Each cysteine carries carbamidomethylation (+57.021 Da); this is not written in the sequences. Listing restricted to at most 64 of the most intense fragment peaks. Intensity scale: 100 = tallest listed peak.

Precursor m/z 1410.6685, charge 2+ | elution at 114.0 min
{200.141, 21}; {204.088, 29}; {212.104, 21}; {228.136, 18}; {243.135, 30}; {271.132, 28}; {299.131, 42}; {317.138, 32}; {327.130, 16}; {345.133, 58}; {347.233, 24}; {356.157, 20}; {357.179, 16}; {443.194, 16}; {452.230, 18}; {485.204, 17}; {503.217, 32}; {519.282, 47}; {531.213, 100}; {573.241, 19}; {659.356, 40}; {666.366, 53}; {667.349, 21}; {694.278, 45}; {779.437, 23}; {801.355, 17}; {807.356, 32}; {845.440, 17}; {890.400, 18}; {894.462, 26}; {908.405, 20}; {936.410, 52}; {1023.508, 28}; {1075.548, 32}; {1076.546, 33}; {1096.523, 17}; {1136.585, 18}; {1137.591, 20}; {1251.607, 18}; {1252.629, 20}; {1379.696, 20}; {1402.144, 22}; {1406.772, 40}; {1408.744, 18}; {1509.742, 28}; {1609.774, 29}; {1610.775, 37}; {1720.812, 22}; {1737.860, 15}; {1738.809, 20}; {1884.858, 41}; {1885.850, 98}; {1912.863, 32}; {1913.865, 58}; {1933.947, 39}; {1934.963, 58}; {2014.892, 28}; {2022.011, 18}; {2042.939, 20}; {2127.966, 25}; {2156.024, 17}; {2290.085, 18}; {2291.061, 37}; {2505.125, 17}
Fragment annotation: y3 +SLK at 347.233 | y5 +GD at 519.282 | y7 +IF at 779.437 | y8 +D at 894.462 | y9 +E at 1023.508 | y10 +I at 1136.585 | y11 +D at 1251.607 | y12 +Q at 1379.696 | y14 +TE at 1609.774 | y17 +PVQ at 1933.947 | b2 +IE at 243.135 | y15-NH3 at 1720.812 | prec-NH3++ at 1402.144 | y10 13C at 1137.591 | y14 13C at 1610.775 | y17 13C at 1934.963
Proposed sequence: IEMASGPNSPVQTEQDIEDIFGDSLK - very likely
PTMs: none | Formula: C120H190N30O46S | Calculated monoisotopic mass: 2819.3171 Da | Bonds covered: 11 of 25 | Organism: Bombyx mori | Neutral mass: 2819.322 Da | Order taken from the database: I1-E2, M3-S9, P10-Q12, T13-E14, I20-F21, G22-D23, S24-K26

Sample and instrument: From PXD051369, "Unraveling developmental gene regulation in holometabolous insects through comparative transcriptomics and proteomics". Sample species: Bombyx mori. Sample details: material: whole animal; time: egg, freshly laid (white); stage: egg. The proteins had been digested by trypsin. Acquired on Orbitrap Exploris 480 with HCD.